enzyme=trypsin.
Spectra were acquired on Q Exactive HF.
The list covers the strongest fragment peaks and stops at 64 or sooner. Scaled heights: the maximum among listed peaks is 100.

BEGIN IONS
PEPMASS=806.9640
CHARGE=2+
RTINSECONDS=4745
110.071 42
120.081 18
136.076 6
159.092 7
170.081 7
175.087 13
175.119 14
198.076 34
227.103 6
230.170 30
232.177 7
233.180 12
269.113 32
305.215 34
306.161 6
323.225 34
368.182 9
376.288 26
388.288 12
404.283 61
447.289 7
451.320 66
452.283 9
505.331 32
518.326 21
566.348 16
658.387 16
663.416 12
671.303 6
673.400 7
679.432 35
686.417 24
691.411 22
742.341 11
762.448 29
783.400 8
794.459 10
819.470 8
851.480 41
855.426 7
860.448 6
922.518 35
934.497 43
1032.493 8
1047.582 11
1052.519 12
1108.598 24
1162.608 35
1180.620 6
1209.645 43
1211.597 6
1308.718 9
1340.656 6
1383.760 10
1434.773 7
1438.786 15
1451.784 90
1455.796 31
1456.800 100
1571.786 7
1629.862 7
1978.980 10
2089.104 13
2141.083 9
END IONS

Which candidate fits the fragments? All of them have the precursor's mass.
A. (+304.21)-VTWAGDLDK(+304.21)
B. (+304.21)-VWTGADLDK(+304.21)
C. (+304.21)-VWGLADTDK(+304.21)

It's A: (+304.21)-VTWAGDLDK(+304.21). b and y ions matched: 16 for A, 12 for B and 6 for C.

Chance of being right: 99%
Peak labels: y1 = 451.320; b1 = 404.283; b6 = 934.497; y8 = 1209.645; y5 = 851.480; b8 = 1162.608; y6 = 922.518; y3 = 679.432; tag ion = 305.215; b2 = 505.331; b4 = 762.448; a1 = 376.288; y7 = 1108.598; b3 = 691.411; y2 = 566.348; a3 = 663.416; b7 = 1047.582; y4 = 794.459; b5 = 819.470; W immonium = 159.092; b3-H2O = 673.400